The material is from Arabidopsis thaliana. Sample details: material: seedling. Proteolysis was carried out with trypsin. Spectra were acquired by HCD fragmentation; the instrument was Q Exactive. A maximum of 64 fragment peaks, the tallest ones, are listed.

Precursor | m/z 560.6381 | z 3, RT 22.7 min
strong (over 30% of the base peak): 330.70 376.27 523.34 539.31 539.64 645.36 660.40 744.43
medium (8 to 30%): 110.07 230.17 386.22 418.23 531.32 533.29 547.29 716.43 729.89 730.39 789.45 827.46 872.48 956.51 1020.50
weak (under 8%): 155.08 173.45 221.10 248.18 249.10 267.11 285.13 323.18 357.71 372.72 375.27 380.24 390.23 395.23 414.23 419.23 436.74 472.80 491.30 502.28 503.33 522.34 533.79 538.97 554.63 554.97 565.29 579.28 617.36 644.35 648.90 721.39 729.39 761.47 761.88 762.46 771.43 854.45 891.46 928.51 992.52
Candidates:
- (+229.16)-GMLNVM(+15.99)EHFK(+229.16)	confident
Molecular formula: C69[13C]8H124N16[15N]2O19S2; Theoretical neutral mass: 1678.8941 Da; Precursor mass error: -0.9 ppm; Intensity explained: 80%; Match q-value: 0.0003; Precursor neutral mass: 1678.892 Da; Order not shown by the fragments: G1-M2
Peaks accounted for: H immonium 110.07 | tag ion 230.17 | internal-EH-H2O 249.10 | internal-EH 267.11 | internal-HF 285.13 | y3 2+ 330.70 | y1 376.27 | y4-H2O 2+ 386.22 | a2 390.23 | y4 2+ 395.23 | b2 418.23 | y2 523.34 | b3 531.32 | parent-CH4SO 3+ 539.31 | parent-CH4SO 3+ isotope 539.64 | parent-H2O 3+ 554.63 | parent-NH3 3+ 554.97 | b8 2+ 579.28 | a4 617.36 | b4 645.36 | y3 660.40 | a5 716.43 | b5 744.43 | y4-H2O 771.43 | y4 789.45 | b6-CH4SO 827.46 | y5-CH4SO 872.48 | b6 891.46 | b7-CH4SO 956.51 | b7 1020.50